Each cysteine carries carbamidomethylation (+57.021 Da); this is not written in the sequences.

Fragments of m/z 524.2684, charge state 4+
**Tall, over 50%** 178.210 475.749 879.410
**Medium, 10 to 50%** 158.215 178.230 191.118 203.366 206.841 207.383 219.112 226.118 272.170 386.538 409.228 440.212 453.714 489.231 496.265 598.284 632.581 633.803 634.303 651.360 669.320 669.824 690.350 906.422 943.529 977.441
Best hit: ATAK(gg)ATVAAFAASEGHSHPR (90%)
Theoretical neutral mass: 2093.0402 Da | Explained intensity: 45% | Cleavages seen: 9 of 19 | Precursor neutral mass: 2093.044 Da | Order taken from the database: A1-V7, F10-A11, S13-E14, G15-H16, P19-R20
Ion assignments: {"y9++": 489.23, "y11++": 598.28, "y8": 906.42, "y2": 272.17, "y13++ M+1": 669.82, "y6": 690.35, "y12++ M+1": 634.30, "y9": 977.44, "y12++": 633.80, "y4": 496.27, "y13++": 669.32, "y8++": 453.71, "y3": 409.23, "b3-H2O": 226.12}

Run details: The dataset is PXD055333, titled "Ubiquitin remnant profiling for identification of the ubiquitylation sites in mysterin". Sample organism: Homo sapiens. Recorded for this sample: strain: HEK293T; material: cells; genotype: mysterin RING finger and RZ finger mutant (H4014N/H4509A) overexpression; extract: K-ε-GG ubiquitin remnant peptide enrichment. For digestion, trypsin was used. MS instrument: Orbitrap Fusion Lumos | fragmentation: HCD.